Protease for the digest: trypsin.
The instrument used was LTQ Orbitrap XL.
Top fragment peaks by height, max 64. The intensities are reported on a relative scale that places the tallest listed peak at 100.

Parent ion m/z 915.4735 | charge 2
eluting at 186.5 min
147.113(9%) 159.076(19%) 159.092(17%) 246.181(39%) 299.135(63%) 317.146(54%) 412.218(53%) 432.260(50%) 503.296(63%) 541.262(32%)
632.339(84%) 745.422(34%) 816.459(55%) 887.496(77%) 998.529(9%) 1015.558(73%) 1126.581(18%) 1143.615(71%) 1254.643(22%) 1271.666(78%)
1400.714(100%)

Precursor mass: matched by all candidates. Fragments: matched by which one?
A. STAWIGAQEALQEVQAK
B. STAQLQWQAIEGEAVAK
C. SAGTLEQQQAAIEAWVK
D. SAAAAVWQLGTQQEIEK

SAGTLEQQQAAIEAWVK, candidate C.

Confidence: 0.99
Fragment matches: 1400.714 -> y12, 632.339 -> y5, 1271.666 -> y11, 887.496 -> y8, 1015.558 -> y9, 1143.615 -> y10, 503.296 -> y4, 299.135 -> b4-H2O, 816.459 -> y7, 317.146 -> b4, 412.218 -> b5-H2O, 432.260 -> y3, 246.181 -> y2, 745.422 -> y6, 541.262 -> b6-H2O, 1254.643 -> y11-NH3, 159.076 -> b2, 1126.581 -> y10-NH3, 159.092 -> W immonium, 147.113 -> y1, 998.529 -> y9-NH3